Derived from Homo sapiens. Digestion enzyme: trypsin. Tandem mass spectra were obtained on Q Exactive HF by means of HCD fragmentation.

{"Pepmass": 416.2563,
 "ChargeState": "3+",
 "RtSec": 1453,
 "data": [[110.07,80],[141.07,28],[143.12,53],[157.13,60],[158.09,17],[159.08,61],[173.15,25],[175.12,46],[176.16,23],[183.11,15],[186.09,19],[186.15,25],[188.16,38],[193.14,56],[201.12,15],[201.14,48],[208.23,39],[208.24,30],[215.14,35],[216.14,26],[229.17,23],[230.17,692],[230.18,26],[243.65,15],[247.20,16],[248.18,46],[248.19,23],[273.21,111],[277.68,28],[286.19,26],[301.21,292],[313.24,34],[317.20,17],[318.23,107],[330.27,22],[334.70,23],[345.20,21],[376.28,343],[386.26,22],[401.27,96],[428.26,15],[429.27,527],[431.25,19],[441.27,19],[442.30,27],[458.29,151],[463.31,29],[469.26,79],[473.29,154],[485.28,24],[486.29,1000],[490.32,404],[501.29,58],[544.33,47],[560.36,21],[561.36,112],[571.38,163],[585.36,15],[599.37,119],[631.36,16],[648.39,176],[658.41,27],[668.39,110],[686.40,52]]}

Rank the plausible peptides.
(tmt)-AQGISANK(tmt) [99%]

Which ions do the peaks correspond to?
[(376.28, "y1"), (490.32, "y2"), (561.36, "y3"), (648.39, "y4"), (301.21, "b1"), (429.27, "b2"), (486.29, "b3"), (599.37, "b4"), (686.40, "b5"), (473.29, "y2-NH3"), (544.33, "y3-NH3"), (631.36, "y4-NH3"), (469.26, "b3-NH3"), (668.39, "b5-H2O"), (273.21, "a1"), (401.27, "a2"), (458.29, "a3"), (571.38, "a4"), (658.41, "a5"), (141.07, "int(SA-H2O)"), (158.09, "int(QG-CO)"), (159.08, "int(SA)"), (183.11, "int(IS-H2O)"), (186.09, "int(QG)"), (201.12, "int(IS)"), (230.17, "tag ion")]

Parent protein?
Nuclear pore complex protein Nup93 (NUP93, Q8N1F7), residues 676 to 683.

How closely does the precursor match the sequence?
The error is +1.9 ppm relative to the theoretical m/z of 416.2555.

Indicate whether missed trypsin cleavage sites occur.
Missed sites: 0.